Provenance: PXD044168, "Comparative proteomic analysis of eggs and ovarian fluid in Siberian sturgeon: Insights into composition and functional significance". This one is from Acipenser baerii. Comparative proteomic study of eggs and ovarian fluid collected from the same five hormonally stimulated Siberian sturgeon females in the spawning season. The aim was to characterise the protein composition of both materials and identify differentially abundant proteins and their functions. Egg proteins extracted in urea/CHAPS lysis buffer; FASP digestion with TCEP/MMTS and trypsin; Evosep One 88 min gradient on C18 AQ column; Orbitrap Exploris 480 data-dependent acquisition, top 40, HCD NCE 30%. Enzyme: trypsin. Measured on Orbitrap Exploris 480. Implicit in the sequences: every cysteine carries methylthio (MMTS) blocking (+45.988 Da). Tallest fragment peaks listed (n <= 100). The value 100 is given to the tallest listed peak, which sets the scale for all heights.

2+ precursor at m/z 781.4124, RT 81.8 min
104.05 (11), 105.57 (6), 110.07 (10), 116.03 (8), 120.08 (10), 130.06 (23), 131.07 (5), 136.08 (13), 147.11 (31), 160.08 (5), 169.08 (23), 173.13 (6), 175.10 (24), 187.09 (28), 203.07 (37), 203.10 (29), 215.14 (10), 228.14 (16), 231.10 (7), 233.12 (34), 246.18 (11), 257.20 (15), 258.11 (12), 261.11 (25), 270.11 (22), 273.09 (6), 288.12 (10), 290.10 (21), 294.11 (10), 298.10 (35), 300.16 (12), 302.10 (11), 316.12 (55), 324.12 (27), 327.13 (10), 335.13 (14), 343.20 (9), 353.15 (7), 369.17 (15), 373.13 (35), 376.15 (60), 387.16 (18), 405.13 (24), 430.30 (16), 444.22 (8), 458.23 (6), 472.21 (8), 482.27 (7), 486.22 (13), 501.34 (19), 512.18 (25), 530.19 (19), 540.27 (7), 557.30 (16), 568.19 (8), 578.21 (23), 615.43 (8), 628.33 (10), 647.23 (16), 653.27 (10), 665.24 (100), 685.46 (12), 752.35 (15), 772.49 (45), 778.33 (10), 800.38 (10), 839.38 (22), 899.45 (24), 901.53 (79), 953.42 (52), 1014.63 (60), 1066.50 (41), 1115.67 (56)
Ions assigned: y2+ at 246.18 | y4+ at 430.30 | y5+ at 501.34 | y7+ at 685.46 | y8+ at 772.49 | y9+ at 901.53 | y10+ at 1014.63 | y11+ at 1115.67 | b3+ at 316.12 | b3-H2O+ at 298.10 | b5-H2O+ at 530.19 | a3+ at 288.12 | immonium M at 104.05
What it could be:
1. EGEMTLESALALAVK (prob. 99%)
Modified residues: none | Chemical formula: C67H116N16O24S | Calculated monoisotopic mass: 1560.8069 Da | Error: +2.1 ppm | Explained intensity: 28% | Backbone bonds with an ion: 9 of 14 | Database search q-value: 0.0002 | Observed mass: 1560.810 Da | Residues the ladder does not order: E1-E3, A9-L10, L12-A13, V14-K15